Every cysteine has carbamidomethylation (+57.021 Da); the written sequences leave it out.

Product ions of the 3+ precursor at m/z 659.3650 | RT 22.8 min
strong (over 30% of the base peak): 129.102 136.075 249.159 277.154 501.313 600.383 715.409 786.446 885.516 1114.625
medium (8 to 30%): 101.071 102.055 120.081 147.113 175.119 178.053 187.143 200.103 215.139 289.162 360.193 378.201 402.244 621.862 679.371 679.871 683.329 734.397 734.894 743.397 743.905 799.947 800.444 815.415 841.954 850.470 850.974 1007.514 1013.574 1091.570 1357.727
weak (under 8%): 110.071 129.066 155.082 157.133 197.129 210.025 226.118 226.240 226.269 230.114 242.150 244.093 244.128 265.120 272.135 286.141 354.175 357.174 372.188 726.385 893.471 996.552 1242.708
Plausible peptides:
- LYTLQDKTQVADVVINR [0.99]
Elemental formula: C87H146N24O28
Monoisotopic mass: 1975.0738 Da
Explained intensity: 83%
Backbone bonds with an ion: 15 of 16
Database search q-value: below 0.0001
Peak identities:
mz,ion
136.075,imm(Y)
249.159,a2
786.446,y7
715.409,y6
501.313,y4
1114.625,y10
600.383,y5
277.154,b2
885.516,y8
850.974,y15++ 13C
175.119,y1
734.894,y13-NH3++
187.143,int. TL-CO
101.071,imm(Q)
850.470,y15++
402.244,y3
1013.574,y9
215.139,int. TL
378.201,b3
360.193,b3-H2O
734.397,y13-H2O++
1357.727,y12
800.444,y14++ 13C
799.947,y14++
621.862,y11++
289.162,y2
743.905,y13++ 13C
1091.570,b9
743.397,y13++
679.871,y12++ 13C
679.371,y12++
841.954,y15-NH3++
244.093,int. QD
996.552,y9-NH3
272.135,y2-NH3
197.129,int. TL-H2O
242.150,int. LQ
1242.708,y11
265.120,int. YT
230.114,int. TQ
244.128,int. DK
286.141,int. VAD
357.174,int. LQD
372.188,int. QDK

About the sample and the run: Enzyme used for proteolysis: trypsin. Mass spectrometer used: Orbitrap Exploris 480.